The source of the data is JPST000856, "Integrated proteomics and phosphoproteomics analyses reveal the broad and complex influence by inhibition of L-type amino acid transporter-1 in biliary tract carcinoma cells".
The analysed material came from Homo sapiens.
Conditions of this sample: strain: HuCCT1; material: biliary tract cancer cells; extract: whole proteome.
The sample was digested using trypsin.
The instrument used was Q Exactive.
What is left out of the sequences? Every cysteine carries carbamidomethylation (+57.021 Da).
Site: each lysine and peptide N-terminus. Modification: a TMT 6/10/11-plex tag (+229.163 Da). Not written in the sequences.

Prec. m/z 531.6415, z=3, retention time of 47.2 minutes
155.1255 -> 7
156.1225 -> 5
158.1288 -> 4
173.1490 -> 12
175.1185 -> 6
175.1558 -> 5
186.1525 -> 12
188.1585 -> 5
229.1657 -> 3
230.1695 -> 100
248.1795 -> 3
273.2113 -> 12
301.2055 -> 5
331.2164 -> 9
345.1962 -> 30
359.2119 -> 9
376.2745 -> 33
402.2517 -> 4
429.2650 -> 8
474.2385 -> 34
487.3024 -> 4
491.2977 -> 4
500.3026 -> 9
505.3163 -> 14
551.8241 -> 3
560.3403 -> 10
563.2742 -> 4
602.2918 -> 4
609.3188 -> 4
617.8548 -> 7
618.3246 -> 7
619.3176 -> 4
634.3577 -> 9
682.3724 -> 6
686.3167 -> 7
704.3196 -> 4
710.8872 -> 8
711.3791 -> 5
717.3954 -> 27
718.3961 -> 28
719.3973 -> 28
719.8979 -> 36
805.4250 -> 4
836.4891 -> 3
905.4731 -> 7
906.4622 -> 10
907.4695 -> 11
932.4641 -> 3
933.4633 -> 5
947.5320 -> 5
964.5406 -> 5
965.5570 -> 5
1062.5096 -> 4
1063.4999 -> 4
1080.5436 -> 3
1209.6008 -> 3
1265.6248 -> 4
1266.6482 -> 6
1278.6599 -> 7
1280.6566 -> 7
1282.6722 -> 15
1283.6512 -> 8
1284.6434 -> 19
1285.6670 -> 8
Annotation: y1 376.27 | y2 505.32 | y3 634.36 | y5(2+) 560.34 | y6(2+) 617.85 | b1 359.21 | b2 474.24 | b3 602.29 | b6(2+) 609.32 | y2-H2O 487.30 | y5-NH3(2+) 551.82 | a1 331.22 | cleaved tag 230.17
Matches: {"EDQKEEK": "high, 99%"}
Modified residues: only the fixed ones
Chemical formula: C60[13C]12H120N13[15N]3O23
Precursor error: +0.1 ppm
Cleavages seen: 6 of 6
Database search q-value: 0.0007
Protein's organism: Homo sapiens
Observed mass: 1591.903 Da
Order not fixed by the main ion series: none